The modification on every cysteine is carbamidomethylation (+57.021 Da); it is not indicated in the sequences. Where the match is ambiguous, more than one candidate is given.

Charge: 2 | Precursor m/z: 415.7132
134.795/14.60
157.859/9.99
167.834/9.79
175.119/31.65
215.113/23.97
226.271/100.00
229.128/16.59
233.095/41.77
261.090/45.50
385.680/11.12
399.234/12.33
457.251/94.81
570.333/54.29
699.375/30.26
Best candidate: MELPANR
Confidence: high
Error: +0.3 ppm
Share of listed intensity explained: 63%
Backbone bonds with an ion: 4 of 6
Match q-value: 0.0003
Measured neutral mass: 829.412 Da
Order not fixed by the main ion series: P4-N6
Ion assignments: [(175.119, "y1"), (229.128, "y4^2"), (233.095, "a2"), (261.090, "b2"), (457.251, "y4"), (570.333, "y5"), (699.375, "y6")]

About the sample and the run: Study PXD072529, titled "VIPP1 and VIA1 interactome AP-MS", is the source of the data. Species listed for the study: Synechocystis sp. PCC 6803 and Chlamydomonas reinhardtii. Recorded for this sample: extract: co-immunoprecipitation eluate, in-gel trypsin digest. The proteins were cleaved with trypsin. The fragmentation method was HCD.